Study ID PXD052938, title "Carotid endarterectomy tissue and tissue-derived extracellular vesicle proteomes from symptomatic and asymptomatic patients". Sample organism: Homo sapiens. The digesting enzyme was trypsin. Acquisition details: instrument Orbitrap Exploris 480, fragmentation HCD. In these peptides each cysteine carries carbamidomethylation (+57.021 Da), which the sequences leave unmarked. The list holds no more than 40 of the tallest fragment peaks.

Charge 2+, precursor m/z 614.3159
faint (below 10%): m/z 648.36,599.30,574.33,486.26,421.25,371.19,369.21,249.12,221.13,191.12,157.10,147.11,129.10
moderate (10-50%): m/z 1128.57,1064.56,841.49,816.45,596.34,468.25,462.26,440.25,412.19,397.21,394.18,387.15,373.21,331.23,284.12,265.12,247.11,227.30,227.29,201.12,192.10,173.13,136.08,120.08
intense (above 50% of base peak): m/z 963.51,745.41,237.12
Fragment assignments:
120.08 F immonium
129.10 y1-H2O
136.08 Y immonium
147.11 y1
173.13 internal SL-CO
201.12 internal SL
221.13 internal TF-CO
237.12 a2
247.11 b2-H2O
249.12 internal TF
265.12 b2
371.19 internal PSVS
373.21 y7^2+
394.18 b3-H2O
412.19 b3
462.26 y4
599.30 internal PSVSLN[+0.9840]
648.36 y6
745.41 y7
816.45 y8
963.51 y9
1064.56 y10
Sequences that fit:
#1 YTFAPSVSLN[+0.9840]K, probability 95%
Modified residues: deamidation on N10
Formula: C57H86N12O18
Mass error: -0.9 ppm
Matched intensity: 61%
Organism: Homo sapiens
Neutral mass: 1226.617 Da
Residues the ladder does not order: S6-V7, S8-N10